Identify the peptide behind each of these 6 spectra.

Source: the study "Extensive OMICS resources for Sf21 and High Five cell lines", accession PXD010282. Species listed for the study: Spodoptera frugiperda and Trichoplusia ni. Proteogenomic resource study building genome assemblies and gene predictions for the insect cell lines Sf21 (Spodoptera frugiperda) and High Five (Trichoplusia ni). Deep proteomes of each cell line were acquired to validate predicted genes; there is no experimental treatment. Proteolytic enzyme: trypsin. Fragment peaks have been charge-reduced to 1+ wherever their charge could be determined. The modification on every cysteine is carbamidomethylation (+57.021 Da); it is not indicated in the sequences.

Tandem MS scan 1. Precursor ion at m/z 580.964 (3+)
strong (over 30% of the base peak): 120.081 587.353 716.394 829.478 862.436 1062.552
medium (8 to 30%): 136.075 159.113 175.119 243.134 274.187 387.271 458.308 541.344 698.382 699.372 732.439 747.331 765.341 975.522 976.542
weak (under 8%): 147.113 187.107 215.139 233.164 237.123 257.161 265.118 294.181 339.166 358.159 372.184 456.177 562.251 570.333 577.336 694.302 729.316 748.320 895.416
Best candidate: YTESVNAFLEEAIVR
P(correct): 0.99
Formula: C78H121N19O26 | Explained intensity: 74% | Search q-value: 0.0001 | Measured neutral mass: 1739.870 Da
Peak identities:
* 120.081 = F immonium
* 136.075 = Y immonium
* 159.113 = int(SV-CO)
* 175.119 = y1+
* 187.107 = int(SV)
* 215.139 = int(LE-CO)
* 237.123 = a2+
* 243.134 = int(LE)
* 257.161 = y2-NH3+
* 265.118 = b2+
* 274.187 = y2+
* 294.181 = y5++
* 387.271 = y3+
* 458.308 = y4+
* 562.251 = b5-H2O+
* 587.353 = y5+
* 694.302 = b6+
* 698.382 = y6-H2O+
* 699.372 = y6-NH3+
* 716.394 = y6+
* 747.331 = b7-H2O+
* 748.320 = b7-NH3+
* 765.341 = b7+
* 829.478 = y7+
* 976.542 = y8+

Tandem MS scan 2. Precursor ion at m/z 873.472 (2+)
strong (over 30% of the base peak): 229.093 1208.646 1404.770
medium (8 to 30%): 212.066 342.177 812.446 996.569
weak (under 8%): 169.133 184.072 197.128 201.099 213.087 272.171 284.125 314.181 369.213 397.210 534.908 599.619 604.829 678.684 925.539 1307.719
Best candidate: NNIPVPDALPACLVPR
P(correct): 0.99
Formula: C77H128N22O22S | Explained intensity: 96% | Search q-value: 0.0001 | Measured neutral mass: 1744.929 Da
Peak identities:
* 169.133 = int(PV-CO)
* 197.128 = int(PV)
* 201.099 = a2+
* 212.066 = b2-NH3+
* 213.087 = int(PD)
* 229.093 = b2+
* 272.171 = y2+
* 284.125 = int(PDA)
* 314.181 = a3+
* 342.177 = b3+
* 397.210 = int(PDAL)
* 604.829 = y11++
* 812.446 = y7+
* 925.539 = y8+
* 996.569 = y9+
* 1208.646 = y11+
* 1307.719 = y12+
* 1404.770 = y13+

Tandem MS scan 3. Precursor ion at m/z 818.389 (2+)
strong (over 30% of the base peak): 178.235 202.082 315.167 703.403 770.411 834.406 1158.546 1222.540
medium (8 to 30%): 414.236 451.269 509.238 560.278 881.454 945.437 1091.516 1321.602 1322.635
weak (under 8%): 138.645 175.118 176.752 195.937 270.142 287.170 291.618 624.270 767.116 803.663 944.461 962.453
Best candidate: SNIVMEQPLDM(ox)GASK
P(correct): 0.99
Formula: C67H114N18O25S2 | Explained intensity: 67% | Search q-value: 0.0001 | Measured neutral mass: 1634.763 Da
Peak identities:
* 202.082 = b2+
* 287.170 = a3+
* 315.167 = b3+
* 414.236 = b4+
* 509.238 = y5+
* 624.270 = y6+
* 834.406 = y8+
* 944.461 = y9-H2O+
* 945.437 = y9-NH3+
* 962.453 = y9+
* 1091.516 = y10+
* 1158.546 = y11-CH4SO+
* 1222.540 = y11+
* 1321.602 = y12+

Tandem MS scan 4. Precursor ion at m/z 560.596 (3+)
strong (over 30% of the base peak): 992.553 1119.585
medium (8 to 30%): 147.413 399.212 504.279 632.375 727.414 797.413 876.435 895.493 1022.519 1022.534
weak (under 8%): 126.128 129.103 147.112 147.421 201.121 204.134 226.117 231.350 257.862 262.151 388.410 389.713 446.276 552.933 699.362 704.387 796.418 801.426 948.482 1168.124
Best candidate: ESAASSEAAGDSLSNVGK
P(correct): 0.90
Formula: C66H110N20O31 | Explained intensity: 12% | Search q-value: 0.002 | Measured neutral mass: 1678.766 Da
Peak identities:
* 129.103 = y1-H2O+
* 147.112 = y1+
* 204.134 = y2+
* 504.279 = y5+
* 704.387 = y7+
* 876.435 = y9+

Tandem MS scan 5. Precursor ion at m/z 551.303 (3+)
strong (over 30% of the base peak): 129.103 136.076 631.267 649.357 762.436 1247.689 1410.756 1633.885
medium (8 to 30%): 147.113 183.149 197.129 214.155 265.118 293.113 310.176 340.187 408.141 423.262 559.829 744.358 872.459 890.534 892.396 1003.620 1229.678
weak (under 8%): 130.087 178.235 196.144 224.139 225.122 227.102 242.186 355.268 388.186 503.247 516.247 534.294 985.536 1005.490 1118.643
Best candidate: QLYEDLKLPELYK
P(correct): 0.99
Formula: C78H122N16O23 | Explained intensity: 87% | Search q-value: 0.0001 | Measured neutral mass: 1650.887 Da
Peak identities:
* 129.103 = y1-H2O+
* 130.087 = y1-NH3+
* 136.076 = Y immonium
* 147.113 = y1+
* 214.155 = a2+
* 224.139 = b2-H2O+
* 225.122 = b2-NH3+
* 227.102 = int(PE)
* 242.186 = int(LK)
* 265.118 = int(YE-CO)
* 293.113 = int(YE)
* 310.176 = y2+
* 340.187 = int(LPE)
* 355.268 = int(LKL)
* 388.186 = b3-NH3+
* 408.141 = int(YED)
* 423.262 = y3+
* 503.247 = int(PELY)
* 516.247 = b4-H2O+
* 534.294 = y4-H2O+
* 559.829 = y9++
* 631.267 = b5-H2O+
* 649.357 = y5+
* 744.358 = b6-H2O+
* 762.436 = y6+
* 872.459 = b7-H2O+
* 890.534 = y7+
* 985.536 = b8-H2O+
* 1003.620 = y8+
* 1118.643 = y9+
* 1229.678 = y10-H2O+
* 1247.689 = y10+
* 1410.756 = y11+

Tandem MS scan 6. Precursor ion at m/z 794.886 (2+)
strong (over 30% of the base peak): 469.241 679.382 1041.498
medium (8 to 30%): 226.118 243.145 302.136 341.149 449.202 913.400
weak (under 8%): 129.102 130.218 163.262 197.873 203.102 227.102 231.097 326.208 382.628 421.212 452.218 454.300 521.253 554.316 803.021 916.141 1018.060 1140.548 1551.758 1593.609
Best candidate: TEAFVPYYEEGRK
P(correct): 0.90
Formula: C73H105N17O23 | Explained intensity: 44% | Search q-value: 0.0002 | Measured neutral mass: 1587.757 Da
Peak identities:
* 129.102 = y1-H2O+
* 203.102 = a2+
* 231.097 = b2+
* 302.136 = b3+
* 449.202 = b4+
* 521.253 = y8++
* 1041.498 = y8+